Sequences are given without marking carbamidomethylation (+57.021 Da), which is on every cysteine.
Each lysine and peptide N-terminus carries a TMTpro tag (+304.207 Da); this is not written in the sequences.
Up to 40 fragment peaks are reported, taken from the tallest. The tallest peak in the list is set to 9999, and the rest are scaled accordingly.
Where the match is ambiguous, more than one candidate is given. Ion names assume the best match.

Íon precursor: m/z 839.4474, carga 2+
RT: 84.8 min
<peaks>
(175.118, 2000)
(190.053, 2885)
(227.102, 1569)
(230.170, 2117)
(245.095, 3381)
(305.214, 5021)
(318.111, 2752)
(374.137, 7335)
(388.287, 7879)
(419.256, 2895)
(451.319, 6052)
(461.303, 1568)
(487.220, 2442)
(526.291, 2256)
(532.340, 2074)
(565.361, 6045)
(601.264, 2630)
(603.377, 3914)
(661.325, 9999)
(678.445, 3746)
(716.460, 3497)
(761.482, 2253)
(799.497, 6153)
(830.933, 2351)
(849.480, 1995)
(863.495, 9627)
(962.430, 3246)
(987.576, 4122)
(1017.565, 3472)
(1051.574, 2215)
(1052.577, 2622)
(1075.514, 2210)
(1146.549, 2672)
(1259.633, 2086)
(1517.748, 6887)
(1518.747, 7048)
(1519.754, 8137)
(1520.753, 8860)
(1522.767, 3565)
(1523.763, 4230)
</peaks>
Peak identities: 175.118 y1; 661.325 y6; 962.430 y8; 1075.514 y9; 1146.549 y10; 1259.633 y11; 419.256 b1; 532.340 b2; 603.377 b3; 716.460 b4; 1017.565 b6; 830.933 prec-NH3 2+; 305.214 intact tag
Proposed peptide: NLAIWDTAGQER - secure
Modified residues: only the fixed ones; Molecular formula: C67[13C]7H117N19[15N]2O23; Mass error: -0.3 ppm; Cleavages seen: 6 of 11; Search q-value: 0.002; Protein: Ras-related protein Rab-21 (RAB21, Q9UL25); Position in protein: 69-80; Measured neutral mass: 1676.880 Da; Termini: one end was not made by the enzyme

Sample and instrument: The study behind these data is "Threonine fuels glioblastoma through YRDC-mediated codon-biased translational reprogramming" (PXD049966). The material is from Homo sapiens. Recorded for this sample: strain: GSC456; material: glioblastoma stem cells; health: glioblastoma; fraction: 04. The proteins had been digested by trypsin. The instrument was Orbitrap Fusion Lumos, and the fragmentation method was HCD.